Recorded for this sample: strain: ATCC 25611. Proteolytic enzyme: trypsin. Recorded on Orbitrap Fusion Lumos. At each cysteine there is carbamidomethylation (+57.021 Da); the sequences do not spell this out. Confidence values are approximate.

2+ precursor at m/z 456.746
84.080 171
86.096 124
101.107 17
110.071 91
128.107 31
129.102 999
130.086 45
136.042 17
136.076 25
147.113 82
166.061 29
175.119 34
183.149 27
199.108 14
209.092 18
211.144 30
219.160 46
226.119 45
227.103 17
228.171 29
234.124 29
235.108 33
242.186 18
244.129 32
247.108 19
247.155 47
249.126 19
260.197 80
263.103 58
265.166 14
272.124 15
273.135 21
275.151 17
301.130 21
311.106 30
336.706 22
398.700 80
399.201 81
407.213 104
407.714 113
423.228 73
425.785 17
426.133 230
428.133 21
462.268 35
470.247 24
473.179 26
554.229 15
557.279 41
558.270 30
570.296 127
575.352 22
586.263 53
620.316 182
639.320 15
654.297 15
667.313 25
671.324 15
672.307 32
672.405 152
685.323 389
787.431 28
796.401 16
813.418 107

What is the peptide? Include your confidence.
VKDFM[+31.9898]LK
Probability: 0.90

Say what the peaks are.
129.102 = y1-H2O+ | 685.323 = y5+ | 426.133 = int(DFM[+31.9898]) | 84.080 = immonium K-NH3 | 570.296 = y4+ | 86.096 = immonium L/I | 813.418 = y6+ | 407.213 = y6++ | 147.113 = y1+ | 399.201 = y6-NH3++ 13C | 260.197 = y2+ | 398.700 = y6-NH3++ | 423.228 = y3+ | 130.086 = y1-NH3+ | 211.144 = b2-NH3+ | 228.171 = b2+ | 667.313 = y5-H2O+ | 242.186 = y2-H2O+ | 101.107 = immonium K | 554.229 = int(KDFM[+31.9898])

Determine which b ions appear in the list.
b2.

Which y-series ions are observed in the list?
y1, y2, y3, y4, y5 and y6.

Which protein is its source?
Probable zinc protease pqqL (PI172_0425, A0AAD1BGP7), residues 868 to 874; it is shared, with other genes numbering 13.